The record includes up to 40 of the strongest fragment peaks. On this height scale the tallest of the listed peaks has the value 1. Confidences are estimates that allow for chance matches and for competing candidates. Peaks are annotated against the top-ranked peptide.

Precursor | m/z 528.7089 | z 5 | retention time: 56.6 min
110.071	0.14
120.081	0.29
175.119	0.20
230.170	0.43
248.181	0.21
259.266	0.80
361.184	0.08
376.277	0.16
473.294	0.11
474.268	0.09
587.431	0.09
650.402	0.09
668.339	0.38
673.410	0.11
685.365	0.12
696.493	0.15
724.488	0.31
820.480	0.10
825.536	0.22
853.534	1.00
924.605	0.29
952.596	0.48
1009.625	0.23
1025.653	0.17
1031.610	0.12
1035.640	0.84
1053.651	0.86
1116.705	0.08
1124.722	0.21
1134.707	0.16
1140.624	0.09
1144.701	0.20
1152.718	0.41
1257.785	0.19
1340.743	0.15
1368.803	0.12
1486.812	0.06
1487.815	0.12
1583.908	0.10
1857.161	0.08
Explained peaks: 175.119 -> y1; 361.184 -> y3; 474.268 -> y4; 668.339 -> y6; 1140.624 -> y8; 1340.743 -> y10; 1487.815 -> y11; 587.431 -> b1; 724.488 -> b2; 853.534 -> b3; 952.596 -> b4; 1053.651 -> b5; 1152.718 -> b6; 650.402 -> b7++; 1857.161 -> b10; 1035.640 -> b5-H2O; 1134.707 -> b6-H2O; 1368.803 -> b8-H2O; 696.493 -> a2; 825.536 -> a3; 924.605 -> a4; 1025.653 -> a5; 1124.722 -> a6; 473.294 -> int K(+229.16)D; 673.410 -> int SIK(+229.16)D; 110.071 -> imm. H; 120.081 -> imm. F; 230.170 -> whole tag
Match: (+229.16)-K(+229.16)HEVTVFSIK(+229.16)DPN(-17.03)LADR
Conf.: 70%
Alternative assignments: none of these, probability 30%
Measured neutral mass: 2638.508 Da

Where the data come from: Sample source (organism): Bacillus subtilis PY79. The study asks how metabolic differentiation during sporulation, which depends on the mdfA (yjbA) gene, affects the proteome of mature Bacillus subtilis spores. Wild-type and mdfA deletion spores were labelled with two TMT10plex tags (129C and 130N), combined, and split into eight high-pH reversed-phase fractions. Experimental condition: strain: PY79; material: mature spores; extract: high pH reversed-phase peptide fraction; fraction: 6. The digest was prepared with trypsin. Source instrument: Orbitrap Fusion.